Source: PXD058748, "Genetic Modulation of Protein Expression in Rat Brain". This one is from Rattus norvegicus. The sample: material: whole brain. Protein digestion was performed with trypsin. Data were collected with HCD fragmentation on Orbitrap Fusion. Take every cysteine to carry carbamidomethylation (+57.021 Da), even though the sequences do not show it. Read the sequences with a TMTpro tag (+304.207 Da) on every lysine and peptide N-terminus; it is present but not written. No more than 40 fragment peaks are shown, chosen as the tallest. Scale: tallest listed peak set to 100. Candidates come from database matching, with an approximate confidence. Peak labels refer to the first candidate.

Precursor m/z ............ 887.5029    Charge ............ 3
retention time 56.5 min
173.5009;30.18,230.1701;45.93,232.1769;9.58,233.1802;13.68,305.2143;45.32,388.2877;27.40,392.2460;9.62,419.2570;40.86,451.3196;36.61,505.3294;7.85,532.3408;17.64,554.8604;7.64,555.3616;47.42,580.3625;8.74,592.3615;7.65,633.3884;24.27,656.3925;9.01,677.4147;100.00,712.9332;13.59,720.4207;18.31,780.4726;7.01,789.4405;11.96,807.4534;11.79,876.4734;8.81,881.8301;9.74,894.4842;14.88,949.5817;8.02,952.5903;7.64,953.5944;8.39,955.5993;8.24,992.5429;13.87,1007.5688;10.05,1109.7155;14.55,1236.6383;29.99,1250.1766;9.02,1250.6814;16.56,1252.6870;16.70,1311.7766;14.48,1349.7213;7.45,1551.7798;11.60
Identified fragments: 677.4147 = y3+, 555.3616 = y4++, 305.2143 = cleaved tag, 419.2570 = b1+, 451.3196 = y1+, 1236.6383 = b9+, 633.3884 = b3+, 720.4207 = b4+, 532.3408 = b2+, 894.4842 = b6+, 1109.7155 = y4+, 1311.7766 = y6+, 992.5429 = b13++, 712.9332 = y7++, 789.4405 = b5-H2O+, 807.4534 = b5+, 1551.7798 = b12+, 1007.5688 = b7+, 881.8301 = p-NH3+++, 656.3925 = y6++, 876.4734 = b6-H2O+, 580.3625 = y2+, 1349.7213 = b10+
Best hit: NLTSSSLNDISDKPEK
Assignment confidence: 0.99
Also possible: n/a
Precursor mass error: +0.7 ppm | Backbone bonds with an ion: 13 of 15 | Protein match: Electrogenic sodium bicarbonate cotransporter 1 (Slc4a4, Q9JI66)